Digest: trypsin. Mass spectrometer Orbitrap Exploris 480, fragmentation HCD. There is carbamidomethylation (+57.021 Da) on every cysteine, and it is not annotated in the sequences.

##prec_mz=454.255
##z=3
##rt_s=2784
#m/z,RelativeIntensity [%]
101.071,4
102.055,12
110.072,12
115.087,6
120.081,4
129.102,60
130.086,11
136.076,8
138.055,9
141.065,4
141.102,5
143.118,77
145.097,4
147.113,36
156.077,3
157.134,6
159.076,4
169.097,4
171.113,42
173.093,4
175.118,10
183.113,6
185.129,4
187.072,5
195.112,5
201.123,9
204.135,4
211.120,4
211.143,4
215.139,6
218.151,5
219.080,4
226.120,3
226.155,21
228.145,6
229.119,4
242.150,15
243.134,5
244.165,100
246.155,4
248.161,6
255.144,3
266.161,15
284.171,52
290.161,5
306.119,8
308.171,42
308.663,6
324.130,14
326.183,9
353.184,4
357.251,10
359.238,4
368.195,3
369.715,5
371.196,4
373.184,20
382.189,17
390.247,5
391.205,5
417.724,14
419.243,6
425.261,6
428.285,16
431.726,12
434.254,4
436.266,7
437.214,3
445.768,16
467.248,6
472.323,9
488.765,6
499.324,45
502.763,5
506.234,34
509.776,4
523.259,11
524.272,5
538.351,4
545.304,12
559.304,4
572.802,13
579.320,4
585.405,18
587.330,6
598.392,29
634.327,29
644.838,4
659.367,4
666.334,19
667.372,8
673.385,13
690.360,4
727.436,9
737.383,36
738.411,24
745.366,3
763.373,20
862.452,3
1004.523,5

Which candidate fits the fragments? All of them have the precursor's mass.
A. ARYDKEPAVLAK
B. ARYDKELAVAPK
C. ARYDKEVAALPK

C

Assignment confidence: 90%
Assignments: 102.055 = E immonium | 129.102 = y1-H2O | 130.086 = y1-NH3 | 136.076 = Y immonium | 147.113 = y1 | 211.120 = b2-NH3 | 226.155 = y2-H2O | 228.145 = b2 | 242.150 = int VAA | 244.165 = y2 | 308.663 = b5-H2O(2+) | 357.251 = y3 | 373.184 = b6-H2O(2+) | 382.189 = b6(2+) | 391.205 = b3 | 428.285 = y4 | 431.726 = b7(2+) | 467.248 = b8(2+) | 499.324 = y5 | 502.763 = b9(2+) | 506.234 = b4 | 559.304 = b10(2+) | 598.392 = y6 | 634.327 = b5 | 727.436 = y7 | 745.366 = b6-H2O | 763.373 = b6 | 862.452 = b7 | 1004.523 = b9
Probably mixed in: HDALLLAR (2+, m/z 454.77): 175.118 = y1 | 246.155 = y2 | 324.130 = b3 | 359.238 = y3 | 437.214 = b4 | 472.323 = y4 | 585.405 = y5